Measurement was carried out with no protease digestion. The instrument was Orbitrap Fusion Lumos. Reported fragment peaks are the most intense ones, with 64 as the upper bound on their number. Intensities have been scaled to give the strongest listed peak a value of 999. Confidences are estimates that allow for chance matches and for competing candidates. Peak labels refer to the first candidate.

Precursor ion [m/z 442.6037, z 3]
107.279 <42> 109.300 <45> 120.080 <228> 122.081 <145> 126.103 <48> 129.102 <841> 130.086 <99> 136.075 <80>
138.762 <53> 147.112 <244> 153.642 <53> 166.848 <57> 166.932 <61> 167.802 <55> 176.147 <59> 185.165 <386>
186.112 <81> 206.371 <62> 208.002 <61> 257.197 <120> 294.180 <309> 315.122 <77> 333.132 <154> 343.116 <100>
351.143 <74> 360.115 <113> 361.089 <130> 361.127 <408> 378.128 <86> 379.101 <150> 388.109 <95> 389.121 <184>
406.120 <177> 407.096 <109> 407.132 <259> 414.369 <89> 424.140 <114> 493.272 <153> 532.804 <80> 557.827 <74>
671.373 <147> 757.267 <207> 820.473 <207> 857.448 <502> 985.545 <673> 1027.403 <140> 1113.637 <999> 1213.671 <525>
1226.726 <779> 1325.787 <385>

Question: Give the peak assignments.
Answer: y1 (147.112), y2 (294.180), y5 (671.373), y6 (857.448), y7 (985.545), y7++ (493.272), y8 (1113.637), y9 (1226.726), y1-H2O (129.102), y1-NH3 (130.086), a2 (185.165), prec (1325.787), int KK (257.197), imm(F) (120.080), imm(Y) (136.075)

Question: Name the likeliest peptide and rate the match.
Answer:
* VLKKWYTIFK: almost certain

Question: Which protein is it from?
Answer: Ubiquitin-like protein 5 (UBL5, Q9BZL1), residues 43 to 52.

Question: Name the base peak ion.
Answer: The signal at m/z 1113.637 is annotated y8: the last 8 residues (KKWYTIFK), charge 1+.

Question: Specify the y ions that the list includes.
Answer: y1, y2, y5, y6, y7, y8 and y9.

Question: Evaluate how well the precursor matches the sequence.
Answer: Theory gives m/z 442.6042; the error is then -1.1 ppm.